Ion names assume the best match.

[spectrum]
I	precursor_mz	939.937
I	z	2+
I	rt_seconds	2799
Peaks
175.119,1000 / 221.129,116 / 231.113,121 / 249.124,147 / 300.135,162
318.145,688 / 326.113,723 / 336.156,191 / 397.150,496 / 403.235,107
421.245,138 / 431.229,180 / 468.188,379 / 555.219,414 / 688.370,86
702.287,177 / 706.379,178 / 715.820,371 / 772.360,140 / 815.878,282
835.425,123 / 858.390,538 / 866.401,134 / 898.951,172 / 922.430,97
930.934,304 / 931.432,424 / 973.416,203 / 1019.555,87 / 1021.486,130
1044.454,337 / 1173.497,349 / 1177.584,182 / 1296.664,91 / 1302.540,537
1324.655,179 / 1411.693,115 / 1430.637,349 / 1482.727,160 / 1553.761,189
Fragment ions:
175.119	y1
326.113	y2
397.150	y3
468.188	y4
555.219	y5
702.287	y6
858.390	y7
973.416	y8
1044.454	y9
1173.497	y10
1302.540	y11
1430.637	y12
715.820	y12(2+)
772.360	y13(2+)
815.878	y14(2+)
866.401	y15(2+)
249.124	b2
336.156	b3
706.379	b6
835.425	b7
1021.486	b9
1177.584	b10
1324.655	b11
1411.693	b12
1482.727	b13
1553.761	b14
231.113	b2-H2O
318.145	b3-H2O
431.229	b4-H2O
688.370	b6-H2O
221.129	a2
1296.664	a11
930.934	precursor-H2O(2+)
931.432	precursor-NH3(2+)
Peptide: FTSIKEEADRFSAAC(+47.98)R, probable
Modified residues: trioxidation on C15
Calculated monoisotopic mass: 1877.8578 Da
Explained intensity: 93%
From protein: Adhesin domain-containing protein (Esi_0024_0144, D8LJ91)
Position in protein: 31-46
Taxon: Ectocarpus siliculosus
Neutral mass: 1877.859 Da
Order not fixed by the main ion series: none

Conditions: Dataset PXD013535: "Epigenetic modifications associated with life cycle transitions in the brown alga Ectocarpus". The origin of the sample is Ectocarpus siliculosus. Recorded for this sample: strain: Ec32; material: histones from isolated nuclei; extract: acid-extracted histones, SDS-PAGE gel band, protease digest. Proteolytic enzyme: trypsin. MS instrument: Q Exactive HF-X | fragmentation: HCD.